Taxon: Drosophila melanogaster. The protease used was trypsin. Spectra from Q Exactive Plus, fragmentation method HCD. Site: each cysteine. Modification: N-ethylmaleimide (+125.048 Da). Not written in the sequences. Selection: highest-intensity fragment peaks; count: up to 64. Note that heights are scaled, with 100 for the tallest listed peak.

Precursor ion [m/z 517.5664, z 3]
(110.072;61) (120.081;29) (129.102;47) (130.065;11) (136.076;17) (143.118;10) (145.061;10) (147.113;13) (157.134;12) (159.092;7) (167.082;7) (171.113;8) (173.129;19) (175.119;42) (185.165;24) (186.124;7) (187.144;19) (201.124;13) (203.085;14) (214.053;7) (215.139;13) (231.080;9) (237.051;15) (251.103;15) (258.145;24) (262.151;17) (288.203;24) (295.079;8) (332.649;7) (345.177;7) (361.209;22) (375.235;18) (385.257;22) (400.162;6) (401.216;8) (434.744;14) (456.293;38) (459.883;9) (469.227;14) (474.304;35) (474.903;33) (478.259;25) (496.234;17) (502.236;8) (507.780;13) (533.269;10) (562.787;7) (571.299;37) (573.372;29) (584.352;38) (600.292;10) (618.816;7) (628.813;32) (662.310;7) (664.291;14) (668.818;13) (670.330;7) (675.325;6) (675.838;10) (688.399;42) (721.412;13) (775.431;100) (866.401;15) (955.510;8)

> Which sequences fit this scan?
M(+15.99)M(+15.99)DWSFHQAPLR
Assignment confidence: secure, 99%
Not ruled out: none in contention

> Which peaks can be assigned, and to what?
  110.072 imm(H)
  175.119 y1
  584.352 y5
  456.293 y4
  571.299 y9++
  628.813 y10++
  120.081 imm(F)
  478.259 y8++
  288.203 y2
  361.209 y6++
  385.257 y3
  496.234 p-CH4SO+++
  434.744 y7++
  721.412 y6
  231.080 b2-CH4SO
  955.510 y8
  295.079 b2
  562.787 y9-NH3++
  159.092 imm(W)
Further peaks fit a co-eluting peptide: SGLSDVVLSR (2+, m/z 516.79): b2 145.061, b3 258.145, y2 262.151, b4 345.177, y3 375.235, y4 474.304, y5 573.372, y6 688.399, y7 775.431